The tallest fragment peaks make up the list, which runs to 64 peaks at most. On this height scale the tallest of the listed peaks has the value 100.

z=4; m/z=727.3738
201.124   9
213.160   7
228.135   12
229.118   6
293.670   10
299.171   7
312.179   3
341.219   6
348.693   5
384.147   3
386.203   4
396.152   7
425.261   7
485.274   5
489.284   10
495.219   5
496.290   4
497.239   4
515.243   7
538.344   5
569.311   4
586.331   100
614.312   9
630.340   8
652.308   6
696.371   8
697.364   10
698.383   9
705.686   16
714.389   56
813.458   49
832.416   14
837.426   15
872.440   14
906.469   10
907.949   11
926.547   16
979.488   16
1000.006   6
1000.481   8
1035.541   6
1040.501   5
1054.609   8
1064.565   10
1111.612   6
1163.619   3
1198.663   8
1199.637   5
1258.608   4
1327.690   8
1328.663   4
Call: VKFDDGAVFLAACSSGDTDEVLKLLHR [90%]
Molecular formula: C128H204N34O41S
Monoisotopic mass: 2905.4644 Da
Error: +0.6 ppm
Matched intensity: 14%
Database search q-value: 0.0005
Taxon: Mus musculus
Peak identities:
312.18  y2
425.26  y3
538.34  y4
698.38  y12^2
832.42  b8
872.44  y16^2
907.95  y17^2
979.49  b9
1163.62  b11

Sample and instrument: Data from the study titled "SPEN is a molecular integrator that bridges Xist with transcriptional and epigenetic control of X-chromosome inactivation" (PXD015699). Sampled organism(s): Mus musculus. The sample: material: nuclear extract; extract: GFP-trap immunoprecipitate. Proteins were digested with trypsin. Recorded with HCD fragmentation (instrument: Q Exactive HF-X).